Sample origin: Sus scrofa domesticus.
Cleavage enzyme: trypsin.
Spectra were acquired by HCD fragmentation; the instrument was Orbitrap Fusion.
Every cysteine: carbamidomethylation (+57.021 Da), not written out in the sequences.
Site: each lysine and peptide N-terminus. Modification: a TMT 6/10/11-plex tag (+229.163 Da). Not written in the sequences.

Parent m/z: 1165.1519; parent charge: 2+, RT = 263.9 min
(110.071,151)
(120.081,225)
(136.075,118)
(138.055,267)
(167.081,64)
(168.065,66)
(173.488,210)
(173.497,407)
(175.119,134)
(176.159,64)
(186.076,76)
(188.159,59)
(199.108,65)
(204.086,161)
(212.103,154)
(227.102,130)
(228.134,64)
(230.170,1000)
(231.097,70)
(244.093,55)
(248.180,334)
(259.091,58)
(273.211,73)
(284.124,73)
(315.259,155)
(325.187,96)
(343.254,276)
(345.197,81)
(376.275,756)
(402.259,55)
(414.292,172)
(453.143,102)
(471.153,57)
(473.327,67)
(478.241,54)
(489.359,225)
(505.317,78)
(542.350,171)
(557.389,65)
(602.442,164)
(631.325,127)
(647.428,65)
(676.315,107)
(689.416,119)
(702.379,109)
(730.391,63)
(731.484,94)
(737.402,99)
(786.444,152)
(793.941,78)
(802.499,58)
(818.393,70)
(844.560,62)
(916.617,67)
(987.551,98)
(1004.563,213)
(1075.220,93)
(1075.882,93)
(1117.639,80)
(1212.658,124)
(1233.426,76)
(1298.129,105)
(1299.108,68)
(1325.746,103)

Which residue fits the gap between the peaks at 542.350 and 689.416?
Observed difference: 147.066. Matching residue: phenylalanine (F). Residue mass: 147.068.

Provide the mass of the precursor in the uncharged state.
Using (m/z − 1.00728) × 2, the mass is 2328.289 Da.

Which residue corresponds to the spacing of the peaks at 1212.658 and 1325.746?
The spacing of 113.088 matches leucine or isoleucine (L/I), whose residue mass is 113.084.

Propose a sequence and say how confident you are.
1. IAQFLSDIPETVPLSTVNR (confidence 0.99)

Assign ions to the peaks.
175.119  y1
786.444  y7
1212.658  y11
1325.746  y12
343.254  b1
414.292  b2
542.350  b3
689.416  b4
802.499  b5
1004.563  b7
1117.639  b8
315.259  a1
120.081  imm. F
230.170  cleaved tag